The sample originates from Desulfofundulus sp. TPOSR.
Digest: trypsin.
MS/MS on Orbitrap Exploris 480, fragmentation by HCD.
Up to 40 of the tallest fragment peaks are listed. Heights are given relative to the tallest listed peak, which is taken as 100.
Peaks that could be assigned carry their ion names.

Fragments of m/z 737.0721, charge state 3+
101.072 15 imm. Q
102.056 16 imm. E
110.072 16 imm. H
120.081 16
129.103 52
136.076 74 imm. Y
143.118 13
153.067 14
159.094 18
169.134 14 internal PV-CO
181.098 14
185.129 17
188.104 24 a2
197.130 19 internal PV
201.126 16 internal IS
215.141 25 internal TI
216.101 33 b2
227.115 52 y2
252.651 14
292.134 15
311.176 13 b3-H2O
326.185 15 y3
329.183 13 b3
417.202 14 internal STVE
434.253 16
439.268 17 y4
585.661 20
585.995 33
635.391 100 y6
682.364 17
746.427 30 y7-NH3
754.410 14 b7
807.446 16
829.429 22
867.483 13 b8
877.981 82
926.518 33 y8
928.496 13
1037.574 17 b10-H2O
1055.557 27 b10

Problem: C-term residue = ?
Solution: Alanine (A)

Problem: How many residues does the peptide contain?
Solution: It contains 20 residues.

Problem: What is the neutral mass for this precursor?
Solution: M = (m/z − 1.00728) × 3 = 2208.194 Da.

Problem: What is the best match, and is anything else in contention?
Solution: NTINPTLISTVEYQPVLVHA (very high)

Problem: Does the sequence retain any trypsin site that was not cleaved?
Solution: No missed cleavages.